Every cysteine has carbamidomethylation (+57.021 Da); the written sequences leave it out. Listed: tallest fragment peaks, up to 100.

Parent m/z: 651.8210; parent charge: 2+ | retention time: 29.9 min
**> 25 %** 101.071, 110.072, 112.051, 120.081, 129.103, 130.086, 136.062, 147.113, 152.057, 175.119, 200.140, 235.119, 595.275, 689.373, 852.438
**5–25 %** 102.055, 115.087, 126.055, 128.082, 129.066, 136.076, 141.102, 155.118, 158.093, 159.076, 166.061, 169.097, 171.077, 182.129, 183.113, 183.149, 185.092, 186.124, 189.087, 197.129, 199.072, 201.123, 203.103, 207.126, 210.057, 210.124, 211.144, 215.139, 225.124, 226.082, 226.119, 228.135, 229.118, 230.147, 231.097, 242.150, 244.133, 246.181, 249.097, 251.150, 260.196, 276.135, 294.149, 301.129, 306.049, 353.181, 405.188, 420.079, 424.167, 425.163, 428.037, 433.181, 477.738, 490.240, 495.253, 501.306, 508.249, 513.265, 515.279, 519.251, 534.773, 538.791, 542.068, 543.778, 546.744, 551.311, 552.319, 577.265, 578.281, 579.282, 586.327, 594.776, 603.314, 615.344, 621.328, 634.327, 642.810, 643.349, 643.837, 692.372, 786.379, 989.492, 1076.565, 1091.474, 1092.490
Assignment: ESPHYHTYLR
Estimated confidence: 0.90
Alternative assignments: none in contention
Mass error: +9.3 ppm; Bond coverage: 6 of 9; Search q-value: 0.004; Protein's organism: Caenorhabditis elegans; Measured neutral mass: 1301.627 Da; Residues whose order the peaks leave open: E1-S2, T7-L9
Ions assigned:
- y1, 175.12
- y4, 552.32
- y5, 689.37
- y6, 852.44
- y7, 989.49
- y7++, 495.25
- y8++, 543.78
- y1-NH3, 158.09
- y8-H2O++, 534.77
- b2-H2O, 199.07
- b4-H2O, 433.18
- a1, 102.06
- a2, 189.09
- p-H2O++, 642.81
- immonium H, 110.07
- immonium Y, 136.08

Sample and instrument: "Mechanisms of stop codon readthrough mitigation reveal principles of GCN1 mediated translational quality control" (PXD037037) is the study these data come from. Species in the dataset: Caenorhabditis elegans and Homo sapiens. Protease used: trypsin. Spectra were acquired by HCD fragmentation; the instrument was Q Exactive HF.